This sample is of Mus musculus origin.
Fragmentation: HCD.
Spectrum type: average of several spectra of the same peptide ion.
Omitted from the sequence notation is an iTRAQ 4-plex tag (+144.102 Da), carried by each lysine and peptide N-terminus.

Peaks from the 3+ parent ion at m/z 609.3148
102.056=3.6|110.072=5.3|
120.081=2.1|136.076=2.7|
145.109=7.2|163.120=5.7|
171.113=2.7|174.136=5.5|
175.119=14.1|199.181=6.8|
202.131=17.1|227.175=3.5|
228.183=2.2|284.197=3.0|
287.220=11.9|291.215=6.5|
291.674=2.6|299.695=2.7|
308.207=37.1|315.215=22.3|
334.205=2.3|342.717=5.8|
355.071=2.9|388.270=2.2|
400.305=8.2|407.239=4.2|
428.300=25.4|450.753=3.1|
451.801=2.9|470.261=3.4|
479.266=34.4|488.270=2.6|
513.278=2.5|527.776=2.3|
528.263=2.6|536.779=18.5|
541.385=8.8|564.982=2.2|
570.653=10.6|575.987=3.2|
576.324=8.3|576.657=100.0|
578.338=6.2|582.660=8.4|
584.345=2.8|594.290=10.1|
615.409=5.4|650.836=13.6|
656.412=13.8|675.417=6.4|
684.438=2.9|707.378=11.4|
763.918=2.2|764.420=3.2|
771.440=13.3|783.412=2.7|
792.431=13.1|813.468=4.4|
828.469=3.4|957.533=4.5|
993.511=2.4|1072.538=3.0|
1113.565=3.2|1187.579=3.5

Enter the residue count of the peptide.
A total of 14 residues.

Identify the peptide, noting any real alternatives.
GILLDDGSES(+79.97)PAKR (confidence 99%)

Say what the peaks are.
- 576.66: precursor-H3PO4(3+)
- 308.21: y4(2+)
- 479.27: y8-H3PO4(2+)
- 428.30: b3
- 315.22: b2
- 536.78: y9-H3PO4(2+)
- 202.13: b1
- 175.12: y1
- 656.41: b5
- 650.84: y11-H3PO4(2+)
- 771.44: b6
- 287.22: a2
- 707.38: y12-H3PO4(2+)
- 594.29: y10-H3PO4(2+)
- 541.39: b4
- 400.31: a3
- 145.11: tag ion
- 199.18: int(IL-CO)
- 342.72: y5-H3PO4(2+)
- 174.14: a1
- 615.41: y4
- 957.53: y8-H3PO4
- 813.47: y6-H3PO4
- 407.24: y6-H3PO4(2+)
- 102.06: imm. E
- 227.18: int(IL)
- 1187.58: y10-H3PO4
- 828.47: b7
- 764.42: y13-H3PO4(2+)+i
- 1113.57: b10-H3PO4
- 450.75: y7-H3PO4(2+)
- 299.70: y4-NH3(2+)
- 763.92: y13-H3PO4(2+)